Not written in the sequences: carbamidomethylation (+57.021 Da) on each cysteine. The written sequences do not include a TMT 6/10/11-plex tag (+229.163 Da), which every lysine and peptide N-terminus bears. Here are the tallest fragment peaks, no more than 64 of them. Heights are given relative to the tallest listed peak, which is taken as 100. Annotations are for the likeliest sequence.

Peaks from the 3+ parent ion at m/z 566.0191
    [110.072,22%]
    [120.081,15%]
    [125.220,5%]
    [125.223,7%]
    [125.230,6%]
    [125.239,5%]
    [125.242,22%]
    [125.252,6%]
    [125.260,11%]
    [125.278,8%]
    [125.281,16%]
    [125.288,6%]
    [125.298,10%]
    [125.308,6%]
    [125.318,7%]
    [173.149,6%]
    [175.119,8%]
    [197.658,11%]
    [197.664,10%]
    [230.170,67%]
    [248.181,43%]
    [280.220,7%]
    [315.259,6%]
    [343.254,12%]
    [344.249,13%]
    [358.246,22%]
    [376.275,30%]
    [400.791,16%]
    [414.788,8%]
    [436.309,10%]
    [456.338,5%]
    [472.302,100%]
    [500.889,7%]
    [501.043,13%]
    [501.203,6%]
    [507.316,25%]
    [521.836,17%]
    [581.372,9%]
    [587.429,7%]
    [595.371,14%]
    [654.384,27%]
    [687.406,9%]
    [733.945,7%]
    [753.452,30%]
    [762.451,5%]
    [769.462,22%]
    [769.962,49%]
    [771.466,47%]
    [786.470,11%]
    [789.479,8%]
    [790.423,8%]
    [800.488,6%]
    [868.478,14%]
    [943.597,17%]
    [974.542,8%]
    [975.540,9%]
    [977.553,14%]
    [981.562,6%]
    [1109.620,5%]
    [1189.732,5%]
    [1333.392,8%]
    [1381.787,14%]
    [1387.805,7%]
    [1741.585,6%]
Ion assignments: y1 (376.275); y2 (507.316); y3 (654.384); y4 (753.452); y5 (868.478); y6 (981.562); y7 (1109.620); b1 (587.429); b2²⁺ (358.246); b3²⁺ (414.788); b4 (943.597); b4²⁺ (472.302); b5²⁺ (521.836); b6 (1189.732); b6²⁺ (595.371); Imm-F (120.081); whole tag (230.170)
Interpretation: KQLDVFMK
Probability correct: 0.99
PTMs: only the fixed ones
Chemical formula: C70[13C]12H137N14[15N]3O18S
Theoretical neutral mass: 1695.0362 Da
Precursor mass error: -0.4 ppm
Protein match: Betaine--homocysteine S-methyltransferase 1 (LOC115545185, A0A8C4Z5D6)
Protein's organism: Gadus morhua
Measured neutral mass: 1695.035 Da

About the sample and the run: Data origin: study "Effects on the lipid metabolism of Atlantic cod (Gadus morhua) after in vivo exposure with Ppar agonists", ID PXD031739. The specimen is from Gadus morhua. Experimental condition: material: liver. The proteins had been digested by trypsin. Peptides were fragmented with HCD and the spectra were recorded on Q Exactive.